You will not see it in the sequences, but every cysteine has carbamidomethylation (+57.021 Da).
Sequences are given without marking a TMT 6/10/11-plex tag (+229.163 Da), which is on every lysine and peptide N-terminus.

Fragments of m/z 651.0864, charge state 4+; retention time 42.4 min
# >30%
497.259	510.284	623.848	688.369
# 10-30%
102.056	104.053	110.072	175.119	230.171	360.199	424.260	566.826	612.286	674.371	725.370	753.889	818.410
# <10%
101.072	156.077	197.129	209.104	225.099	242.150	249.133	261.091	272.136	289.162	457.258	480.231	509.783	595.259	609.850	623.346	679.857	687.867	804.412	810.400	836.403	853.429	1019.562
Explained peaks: 175.12 y1, 289.16 y2, 360.20 y3, 497.26 y4, 249.13 y4++, 612.29 y5, 725.37 y6, 853.43 y7, 424.26 b3++, 1019.56 b5, 510.28 b5++, 566.83 b6++, 623.85 b7++, 688.37 b8++, 753.89 b9++, 818.41 b10++, 272.14 y2-NH3, 480.23 y4-NH3, 595.26 y5-NH3, 836.40 y7-NH3, 679.86 b8-NH3++, 209.10 int HA, 242.15 int IQ, 261.09 int ME, 101.07 Imm-Q, 102.06 Imm-E, 104.05 Imm-M, 110.07 Imm-H, 230.17 tag ion
What it could be:
1) KMEGDLNEMEIQLN[+0.9840]HANR: 0.99
Formula: C103[13C]8H183N29[15N]2O36S2
Calculated monoisotopic mass: 2600.3093 Da
Error: +2.8 ppm
Backbone bonds with an ion: 14 of 17
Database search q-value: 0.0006
Precursor neutral mass: 2600.316 Da
Order not shown by the fragments: K1-E3, G4-D5

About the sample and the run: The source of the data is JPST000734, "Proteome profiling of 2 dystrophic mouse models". Origin (species): Mus musculus. Experimental condition: strain: C57BL/6 background; material: tibialis anterior muscle; health: mixed: healthy and Duchenne muscular dystrophy models; time: 16 weeks of age; multiplexed genotypes: wild type, mdx, mdx52 (3 mice each); fraction: IEF fraction 46. The sample was digested using trypsin. Mass spectrometer: Q Exactive. Fragmentation method: HCD.